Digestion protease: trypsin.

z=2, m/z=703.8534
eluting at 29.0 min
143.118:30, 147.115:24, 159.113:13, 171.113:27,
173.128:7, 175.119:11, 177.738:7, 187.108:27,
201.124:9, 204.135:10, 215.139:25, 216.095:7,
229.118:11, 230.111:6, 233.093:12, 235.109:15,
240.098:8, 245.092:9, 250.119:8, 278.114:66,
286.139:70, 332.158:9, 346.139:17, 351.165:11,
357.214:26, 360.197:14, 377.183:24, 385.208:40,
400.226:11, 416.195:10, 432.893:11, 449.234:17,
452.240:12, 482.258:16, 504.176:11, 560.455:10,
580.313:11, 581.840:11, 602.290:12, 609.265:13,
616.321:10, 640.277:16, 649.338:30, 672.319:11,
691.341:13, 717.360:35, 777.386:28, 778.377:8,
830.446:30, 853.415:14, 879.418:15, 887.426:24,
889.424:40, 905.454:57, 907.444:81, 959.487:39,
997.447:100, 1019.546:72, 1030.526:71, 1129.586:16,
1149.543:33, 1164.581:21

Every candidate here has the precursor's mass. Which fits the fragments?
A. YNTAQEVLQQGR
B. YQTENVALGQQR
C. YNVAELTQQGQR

C
Matched b and y ion counts: 4 for A, 1 for B and 10 for C.

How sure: 99%
Annotation:
y1 175.119
a2 250.119
b2 278.114
y3 360.197
b3 377.183
y5 616.321
y6 717.360
y7 830.446
y8 959.487
y9 1030.526
y10 1129.586